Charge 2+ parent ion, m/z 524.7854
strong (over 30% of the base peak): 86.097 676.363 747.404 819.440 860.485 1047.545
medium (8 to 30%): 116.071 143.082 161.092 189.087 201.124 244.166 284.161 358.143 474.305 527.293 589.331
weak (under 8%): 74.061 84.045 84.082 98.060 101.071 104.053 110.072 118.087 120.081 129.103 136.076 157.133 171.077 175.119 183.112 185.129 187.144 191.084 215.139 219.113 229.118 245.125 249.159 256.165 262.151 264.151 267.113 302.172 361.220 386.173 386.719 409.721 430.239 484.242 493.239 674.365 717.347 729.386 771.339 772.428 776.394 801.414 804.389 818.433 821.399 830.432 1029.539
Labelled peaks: y1 = 175.119; y2 = 262.151; y3 = 361.220; y4 = 474.305; y5 = 589.331; y6 = 676.363; y7 = 747.404; y8 = 860.485; b2 = 189.087; b3 = 302.172; y2-NH3 = 245.125; y7-H2O = 729.386; b2-H2O = 171.077; b3-H2O = 284.161; a2 = 161.092; int. IA-CO = 157.133; int. IA = 185.129; int. TI-CO = 187.144; int. DI-CO = 201.124; int. TI = 215.139; int. DI = 229.118; imm. T = 74.061; imm. L/I = 86.097
Hits: {"STIASDIVSR": "almost certain, 99%"}
Mass error: +0.2 ppm
Matched intensity: 66%
Bonds covered: 8 of 9
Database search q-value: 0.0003
Protein: Dedicator of cytokinesis protein 7 (DOCK7, Q96N67)
Residues: 1050-1059
Species: Homo sapiens
Observed mass: 1047.556 Da
Order taken from the database: S1-T2

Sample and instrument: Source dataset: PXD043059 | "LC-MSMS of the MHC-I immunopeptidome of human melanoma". The sample material stems from Homo sapiens. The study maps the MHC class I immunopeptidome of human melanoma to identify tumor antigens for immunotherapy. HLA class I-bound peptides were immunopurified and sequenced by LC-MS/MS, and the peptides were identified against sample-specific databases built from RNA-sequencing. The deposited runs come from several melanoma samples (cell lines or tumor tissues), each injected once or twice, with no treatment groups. Recorded for this sample: extract: MHC class I immunoprecipitated peptides. These are peptides measured without any protease digest. Acquired on orbitrap.